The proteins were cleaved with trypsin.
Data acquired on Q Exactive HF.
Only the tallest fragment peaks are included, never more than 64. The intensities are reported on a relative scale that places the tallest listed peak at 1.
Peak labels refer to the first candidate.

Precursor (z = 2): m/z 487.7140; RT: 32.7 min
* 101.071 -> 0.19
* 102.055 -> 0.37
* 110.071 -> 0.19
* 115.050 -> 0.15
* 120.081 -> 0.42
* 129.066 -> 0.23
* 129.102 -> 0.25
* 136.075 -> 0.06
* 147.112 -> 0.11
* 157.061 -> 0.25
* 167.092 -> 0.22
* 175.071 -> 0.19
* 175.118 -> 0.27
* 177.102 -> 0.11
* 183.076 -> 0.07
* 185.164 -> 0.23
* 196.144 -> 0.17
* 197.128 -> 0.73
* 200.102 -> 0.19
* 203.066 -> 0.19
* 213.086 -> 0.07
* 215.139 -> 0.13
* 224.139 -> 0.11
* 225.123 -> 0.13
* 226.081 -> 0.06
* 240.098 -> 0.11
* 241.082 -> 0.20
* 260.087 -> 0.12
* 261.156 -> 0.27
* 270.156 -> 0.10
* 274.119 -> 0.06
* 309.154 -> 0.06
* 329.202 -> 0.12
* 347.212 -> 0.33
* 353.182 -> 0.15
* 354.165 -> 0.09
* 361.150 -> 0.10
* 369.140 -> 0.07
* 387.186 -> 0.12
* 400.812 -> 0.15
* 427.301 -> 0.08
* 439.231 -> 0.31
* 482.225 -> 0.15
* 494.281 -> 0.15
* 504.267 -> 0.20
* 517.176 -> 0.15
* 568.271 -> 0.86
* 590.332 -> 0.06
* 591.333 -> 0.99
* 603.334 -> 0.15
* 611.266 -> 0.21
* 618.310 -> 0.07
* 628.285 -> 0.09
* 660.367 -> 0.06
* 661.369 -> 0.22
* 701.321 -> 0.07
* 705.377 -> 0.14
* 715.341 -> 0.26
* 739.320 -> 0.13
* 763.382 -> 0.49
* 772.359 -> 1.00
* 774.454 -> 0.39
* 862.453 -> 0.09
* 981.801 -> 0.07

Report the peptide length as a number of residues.
Residues: 8.

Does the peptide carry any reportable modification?
None to report.

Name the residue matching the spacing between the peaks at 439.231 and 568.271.
The gap comes to 129.040. The residue that fits is glutamate (E), residue mass 129.043.

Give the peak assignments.
102.055 imm E, 120.081 imm F, 136.075 imm Y, 175.071 a(2), 175.118 y(1), 203.066 b(2), 260.087 b(3), 439.231 y(3), 568.271 y(4), 715.341 y(5), 772.359 y(6)

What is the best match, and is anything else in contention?
1. SDGFETYR (very high, 99%)

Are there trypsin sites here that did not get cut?
No missed cleavages.

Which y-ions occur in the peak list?
y1, y3, y4, y5 and y6.